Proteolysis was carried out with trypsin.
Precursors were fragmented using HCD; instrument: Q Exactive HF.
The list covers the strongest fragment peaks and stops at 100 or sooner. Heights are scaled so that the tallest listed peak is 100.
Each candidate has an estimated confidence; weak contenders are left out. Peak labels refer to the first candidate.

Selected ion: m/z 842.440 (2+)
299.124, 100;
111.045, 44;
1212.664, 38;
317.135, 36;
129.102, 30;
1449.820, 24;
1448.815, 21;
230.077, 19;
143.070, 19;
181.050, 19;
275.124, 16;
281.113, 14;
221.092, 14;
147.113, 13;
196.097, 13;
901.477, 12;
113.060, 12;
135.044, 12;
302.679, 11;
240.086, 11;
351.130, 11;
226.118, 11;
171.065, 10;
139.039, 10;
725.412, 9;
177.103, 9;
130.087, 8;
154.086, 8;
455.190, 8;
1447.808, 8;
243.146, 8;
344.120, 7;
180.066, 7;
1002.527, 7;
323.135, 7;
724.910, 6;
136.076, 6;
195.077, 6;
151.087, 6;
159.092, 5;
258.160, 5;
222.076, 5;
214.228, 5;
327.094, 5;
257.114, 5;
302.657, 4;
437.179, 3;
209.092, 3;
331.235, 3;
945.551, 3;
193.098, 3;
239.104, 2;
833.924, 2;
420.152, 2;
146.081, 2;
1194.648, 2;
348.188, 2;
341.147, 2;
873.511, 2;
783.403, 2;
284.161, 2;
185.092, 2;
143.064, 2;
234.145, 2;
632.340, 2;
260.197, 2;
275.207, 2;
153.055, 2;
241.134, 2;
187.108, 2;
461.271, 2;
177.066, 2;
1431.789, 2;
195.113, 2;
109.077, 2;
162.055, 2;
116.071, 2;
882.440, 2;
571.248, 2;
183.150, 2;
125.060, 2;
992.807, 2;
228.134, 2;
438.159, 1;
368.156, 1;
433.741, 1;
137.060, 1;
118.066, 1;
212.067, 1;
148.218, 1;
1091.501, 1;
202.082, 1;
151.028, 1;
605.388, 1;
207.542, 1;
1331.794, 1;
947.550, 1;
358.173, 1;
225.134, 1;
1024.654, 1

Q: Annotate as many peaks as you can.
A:
mz,ion
147.113,y1 +K
260.197,y2 +L
331.235,y3 +A
632.340,y5 +WD
901.477,y8 +PAT
1002.527,y9 +T
1212.664,y11 +PI
230.077,b2 +ND
344.120,b3 +N
783.403,b7
129.102,y1-H2O
130.087,y1-NH3
1194.648,y11-H2O
212.067,b2-H2O
327.094,b3-NH3
455.190,b4-NH3
202.082,a2
833.924,precursor-NH3 2+
159.092,immonium W

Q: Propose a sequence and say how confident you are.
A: NDNKPITPATWDALK [almost certain, 99%]

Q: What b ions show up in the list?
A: b2, b3 and b7.

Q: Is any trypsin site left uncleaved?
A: None.